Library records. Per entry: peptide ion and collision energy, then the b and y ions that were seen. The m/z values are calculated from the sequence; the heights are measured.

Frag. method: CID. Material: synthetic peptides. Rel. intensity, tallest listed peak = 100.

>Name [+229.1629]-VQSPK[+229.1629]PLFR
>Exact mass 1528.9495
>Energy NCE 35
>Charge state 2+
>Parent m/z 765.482
M/Z	Abundance [%]	Ion
322.187	4.0	y2
329.239	57.0	b1
435.271	2.0	y3
445.295	2.0	y5^2+
457.297	68.0	b2
493.821	7.0	y6^2+
499.824	24.0	b5^2+
532.324	51.0	y4
537.337	12.0	y7^2+
544.329	43.0	b3
548.350	2.0	b6^2+
601.366	25.0	y8^2+
604.892	39.0	b7^2+
641.382	12.0	b4
678.426	59.0	b8^2+
889.582	7.0	y5
986.635	100.0	y6
998.640	51.0	b5
1073.667	82.0	y7
1095.693	1.0	b6
1201.725	91.0	y8
1208.777	8.0	b7
1355.845	40.0	b8

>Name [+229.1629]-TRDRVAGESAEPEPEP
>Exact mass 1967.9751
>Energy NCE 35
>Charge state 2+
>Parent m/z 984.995
M/Z	Abundance [%]	Ion
342.166	5.0	y3
471.209	1.0	y4
487.319	3.0	b2
557.812	6.0	b8^2+
568.261	6.0	y5
601.328	3.0	b9^2+
602.346	17.0	b3
636.847	5.0	b10^2+
684.326	1.0	y13^2+
701.368	48.0	b11^2+
741.839	3.0	y14^2+
749.894	5.0	b12^2+
758.447	1.0	b4
814.416	88.0	b13^2+
855.373	2.0	y8
857.515	3.0	b5
862.942	3.0	b14^2+
927.463	100.0	b15^2+
1114.617	7.0	b8
1272.686	4.0	b10
1367.644	20.0	y13
1401.728	9.0	b11
1482.671	2.0	y14

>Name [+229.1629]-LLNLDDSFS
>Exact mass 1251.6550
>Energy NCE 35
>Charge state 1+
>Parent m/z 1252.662
M/Z	Abundance [%]	Ion
456.338	9.0	b2
570.204	16.0	y5
683.288	14.0	y6
797.331	1.0	y7
798.492	49.0	b5
910.415	2.0	y8
913.519	100.0	b6
1000.551	41.0	b7
1147.620	70.0	b8

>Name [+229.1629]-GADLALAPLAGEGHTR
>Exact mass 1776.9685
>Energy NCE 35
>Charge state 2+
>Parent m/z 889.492
M/Z	Abundance [%]	Ion
287.192	3.0	b1
358.229	6.0	b2
413.226	2.0	y3
470.247	25.0	y4
473.256	100.0	b3
561.307	1.0	y11^2+
586.340	27.0	b4
599.290	2.0	y5
656.311	10.0	y6
657.377	53.0	b5
727.348	7.0	y7
751.912	6.0	b14^2+
770.461	67.0	b6
802.436	6.0	b15^2+
840.432	10.0	y8
841.498	76.0	b7
937.485	85.0	y9
938.551	28.0	b8
1008.522	47.0	y10
1051.635	6.0	b9
1121.606	34.0	y11
1122.672	17.0	b10
1179.693	1.0	b11
1192.643	26.0	y12
1305.727	68.0	y13
1308.736	14.0	b12
1365.758	1.0	b13
1420.754	6.0	y14
1491.791	3.0	y15
1502.816	1.0	b14
1603.864	7.0	b15

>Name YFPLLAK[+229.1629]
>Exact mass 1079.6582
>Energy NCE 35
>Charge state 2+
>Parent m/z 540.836
M/Z	Abundance [%]	Ion
311.139	5.0	b2
376.276	16.0	y1
385.771	100.0	y5^2+
447.313	24.0	y2
459.305	1.0	y6^2+
521.276	4.0	b4
560.397	9.0	y3
634.360	20.0	b5
673.481	2.0	y4
705.397	10.0	b6
770.534	13.0	y5

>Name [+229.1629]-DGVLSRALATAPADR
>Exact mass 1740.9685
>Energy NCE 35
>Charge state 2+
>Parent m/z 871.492
M/Z	Abundance [%]	Ion
345.197	3.0	b1
402.219	1.0	b2
458.236	4.0	y4
501.287	3.0	b3
521.316	1.0	b8^2+
529.273	9.0	y5
607.359	2.0	b10^2+
614.371	4.0	b4
621.352	2.0	y12^2+
630.321	2.0	y6
642.877	12.0	b11^2+
691.404	1.0	b12^2+
699.397	100.0	y14^2+
701.358	6.0	y7
726.922	4.0	b13^2+
784.436	21.0	b14^2+
814.442	3.0	y8
885.479	3.0	y9
1112.662	1.0	b9
1213.710	1.0	b10
1241.696	2.0	y12
1284.747	3.0	b11
1397.786	1.0	y14
1567.864	20.0	b14

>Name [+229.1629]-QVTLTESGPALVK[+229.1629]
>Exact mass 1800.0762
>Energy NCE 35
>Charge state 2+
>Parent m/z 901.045
M/Z	Abundance [%]	Ion
358.229	60.0	b1
376.276	76.0	y1
457.297	51.0	b2
475.344	47.0	y2
515.311	4.0	y8^2+
558.345	62.0	b3
588.428	32.0	y3
659.465	5.0	y4
671.429	76.0	b4
672.900	48.0	y11^2+
756.518	69.0	y5
772.477	56.0	b5
813.540	79.0	y6
901.519	5.0	b6
988.551	54.0	b7
1029.614	51.0	y8
1045.573	43.0	b8
1130.662	100.0	y9
1142.625	3.0	b9
1213.663	30.0	b10
1243.746	37.0	y10
1326.747	41.0	b11
1344.794	65.0	y11
1425.815	44.0	b12
1443.862	40.0	y12

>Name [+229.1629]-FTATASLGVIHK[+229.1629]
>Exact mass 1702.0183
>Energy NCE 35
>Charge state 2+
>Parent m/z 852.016
M/Z	Abundance [%]	Ion
376.276	63.0	y1
377.239	34.0	b1
478.286	28.0	b2
491.816	2.0	y7^2+
513.335	100.0	y2
527.335	2.0	y8^2+
549.323	30.0	b3
577.858	2.0	y9^2+
626.419	67.0	y3
650.371	42.0	b4
663.901	11.0	y11^2+
721.408	46.0	b5
725.487	20.0	y4
782.509	83.0	y5
808.440	50.0	b6
895.593	34.0	y6
921.524	31.0	b7
978.546	49.0	b8
982.625	55.0	y7
1053.662	40.0	y8
1077.614	71.0	b9
1154.709	40.0	y9
1190.698	62.0	b10
1225.747	22.0	y10
1326.794	30.0	y11
1327.757	42.0	b11

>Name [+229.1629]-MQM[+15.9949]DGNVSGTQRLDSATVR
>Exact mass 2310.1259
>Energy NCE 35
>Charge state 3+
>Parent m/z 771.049
M/Z	Abundance [%]	Ion
533.304	80.0	y5
752.397	20.0	y14^2+
780.908	100.0	y15^2+
889.922	80.0	b14^2+

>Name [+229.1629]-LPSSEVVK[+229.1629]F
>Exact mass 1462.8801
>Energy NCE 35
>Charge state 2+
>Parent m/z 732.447
M/Z	Abundance [%]	Ion
343.254	37.0	b1
523.344	14.0	y2
527.339	1.0	b3
561.324	2.0	y8^2+
614.371	2.0	b4
622.413	9.0	y3
649.908	22.0	b8^2+
721.481	6.0	y4
743.414	6.0	b5
842.482	6.0	b6
850.524	3.0	y5
937.556	4.0	y6
941.551	7.0	b7
1024.588	3.0	y7
1121.640	100.0	y8

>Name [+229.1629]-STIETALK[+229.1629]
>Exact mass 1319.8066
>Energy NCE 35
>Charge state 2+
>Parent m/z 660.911
M/Z	Abundance [%]	Ion
317.202	32.0	b1
331.226	3.0	y4^2+
376.276	100.0	y1
418.250	60.0	b2
489.360	78.0	y2
502.813	1.0	y7^2+
531.334	68.0	b3
560.397	53.0	y3
761.424	44.0	b5
790.487	98.0	y5
832.461	70.0	b6
903.571	50.0	y6
945.545	65.0	b7
1004.619	55.0	y7

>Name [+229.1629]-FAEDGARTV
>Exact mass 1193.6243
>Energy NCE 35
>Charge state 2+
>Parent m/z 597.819
M/Z	Abundance [%]	Ion
219.134	2.0	y2
375.235	1.0	y3
377.239	8.0	b1
448.276	6.0	b2
488.756	20.0	b7^2+
503.294	91.0	y5
539.280	9.0	b8^2+
577.318	16.0	b3
618.321	10.0	y6
692.345	100.0	b4
747.363	3.0	y7
749.367	5.0	b5
818.400	10.0	y8
820.404	9.0	b6